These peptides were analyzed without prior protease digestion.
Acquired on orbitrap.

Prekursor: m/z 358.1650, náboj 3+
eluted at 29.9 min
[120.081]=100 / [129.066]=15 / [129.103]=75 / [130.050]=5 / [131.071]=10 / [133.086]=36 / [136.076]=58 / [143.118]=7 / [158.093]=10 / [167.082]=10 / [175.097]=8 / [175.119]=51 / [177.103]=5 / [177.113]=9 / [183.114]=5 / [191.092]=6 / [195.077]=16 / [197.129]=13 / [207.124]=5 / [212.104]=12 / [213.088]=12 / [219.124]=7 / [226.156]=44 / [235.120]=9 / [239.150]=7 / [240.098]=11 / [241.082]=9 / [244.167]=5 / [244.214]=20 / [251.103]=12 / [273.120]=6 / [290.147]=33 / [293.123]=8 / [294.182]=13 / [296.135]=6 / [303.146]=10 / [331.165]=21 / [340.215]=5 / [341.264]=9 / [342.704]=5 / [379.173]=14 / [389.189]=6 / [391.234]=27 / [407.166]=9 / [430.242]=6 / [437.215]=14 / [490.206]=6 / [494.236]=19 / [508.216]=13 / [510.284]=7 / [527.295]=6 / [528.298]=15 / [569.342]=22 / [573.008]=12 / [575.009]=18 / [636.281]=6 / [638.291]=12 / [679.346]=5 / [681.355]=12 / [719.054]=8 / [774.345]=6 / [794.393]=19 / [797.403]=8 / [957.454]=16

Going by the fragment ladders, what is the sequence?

The neutral mass is 1071.473 Da for the 3+ precursor at m/z 358.1650.

y series, read from the C-terminus, beginning at water plus a proton (19.018):
y1 175.119: +156.101 = R
y2 290.147: +115.028 = D
y3 437.215: +147.068 = F
y4 494.236: +57.021 = G
y6 638.291: +144.055 = a gap that may be G + S (this step gives no order)
y7 794.393: +156.102 = R
y8 957.454: +163.061 = Y
End of the y ladder to MH+: 115.03 = D

Reading, N- to C-terminus: DYR[gap 144.055]GFDR (unresolved stretches are given as masses).

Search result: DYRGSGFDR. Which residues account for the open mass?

GS weighs 144.053, for the gap of 144.055.
Peptide mass: 1071.473 Da (calculated).

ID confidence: confident
Ion assignments: 175.119 (y(1)) | 290.147 (y(2)) | 437.215 (y(3)) | 494.236 (y(4)) | 638.291 (y(6)) | 794.393 (y(7)) | 957.454 (y(8)) | 636.281 (b(6)) | 158.093 (y(1)-NH3) | 273.120 (y(2)-NH3) | 389.189 (y(7)-NH3(2+)) | 251.103 (a(2)) | 120.081 (Imm-F) | 136.076 (Imm-Y)